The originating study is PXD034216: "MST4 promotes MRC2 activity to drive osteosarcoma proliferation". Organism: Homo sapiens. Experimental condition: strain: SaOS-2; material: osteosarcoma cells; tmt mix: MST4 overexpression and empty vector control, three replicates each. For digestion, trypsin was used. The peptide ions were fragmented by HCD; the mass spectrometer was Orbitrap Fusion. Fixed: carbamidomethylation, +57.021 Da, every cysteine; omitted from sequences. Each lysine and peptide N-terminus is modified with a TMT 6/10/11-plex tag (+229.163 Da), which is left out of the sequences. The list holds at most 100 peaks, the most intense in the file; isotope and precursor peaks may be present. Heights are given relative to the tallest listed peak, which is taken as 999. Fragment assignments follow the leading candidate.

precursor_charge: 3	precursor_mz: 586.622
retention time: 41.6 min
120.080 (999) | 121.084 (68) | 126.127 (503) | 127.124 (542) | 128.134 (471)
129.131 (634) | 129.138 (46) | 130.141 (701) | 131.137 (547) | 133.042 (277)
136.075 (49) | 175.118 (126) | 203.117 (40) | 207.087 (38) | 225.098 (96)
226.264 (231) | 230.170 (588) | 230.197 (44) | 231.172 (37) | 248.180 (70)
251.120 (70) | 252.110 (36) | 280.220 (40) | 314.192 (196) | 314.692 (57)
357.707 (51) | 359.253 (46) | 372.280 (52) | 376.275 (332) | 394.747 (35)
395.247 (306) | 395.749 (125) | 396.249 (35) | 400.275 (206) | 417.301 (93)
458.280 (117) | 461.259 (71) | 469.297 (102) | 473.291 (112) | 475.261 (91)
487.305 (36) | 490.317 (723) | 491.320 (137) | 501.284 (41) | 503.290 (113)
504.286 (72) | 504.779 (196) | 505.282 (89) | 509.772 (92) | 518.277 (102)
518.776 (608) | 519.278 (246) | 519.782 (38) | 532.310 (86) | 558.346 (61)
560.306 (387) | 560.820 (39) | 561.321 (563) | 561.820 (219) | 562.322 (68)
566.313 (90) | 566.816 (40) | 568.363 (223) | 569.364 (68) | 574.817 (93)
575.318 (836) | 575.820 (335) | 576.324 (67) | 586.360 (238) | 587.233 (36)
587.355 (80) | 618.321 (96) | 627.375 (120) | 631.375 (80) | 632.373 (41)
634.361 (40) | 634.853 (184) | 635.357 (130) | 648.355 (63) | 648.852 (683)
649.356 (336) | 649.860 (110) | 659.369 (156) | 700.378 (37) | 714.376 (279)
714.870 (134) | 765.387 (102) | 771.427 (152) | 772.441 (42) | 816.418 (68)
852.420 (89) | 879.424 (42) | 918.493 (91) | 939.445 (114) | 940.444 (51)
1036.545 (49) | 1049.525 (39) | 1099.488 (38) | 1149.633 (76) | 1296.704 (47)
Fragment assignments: {"175.118": "y1", "503.290": "y4", "618.321": "y5", "765.387": "y6", "852.420": "y7", "939.445": "y8", "1099.488": "y9", "400.275": "b2", "560.306": "b3", "659.369": "b4", "372.280": "a2", "532.310": "a3", "631.375": "a4", "879.424": "prec 2+", "120.080": "imm F", "133.042": "imm C(cam)", "230.170": "cleaved tag", "126.127": "tag reporter", "127.124": "tag reporter", "128.134": "tag reporter", "129.131": "tag reporter", "129.138": "tag reporter", "130.141": "tag reporter", "131.137": "tag reporter", "121.084": "imm F isotope", "231.172": "cleaved tag isotope", "632.373": "a4 isotope", "940.444": "y8 isotope"}
Possible peptides:
  GLCVCSSFDQTVR (high, 99%)
Mods: only the fixed ones; Elemental formula: C70[13C]4H121N20[15N]O24S2; Calculated monoisotopic mass: 1756.8439 Da; Explained intensity: 40%; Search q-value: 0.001; From protein: Dynein axonemal assembly factor 10 (DNAAF10, Q96MX6); Location: 335-347; Order not fixed by the main ion series: G1-L2, Q10-V12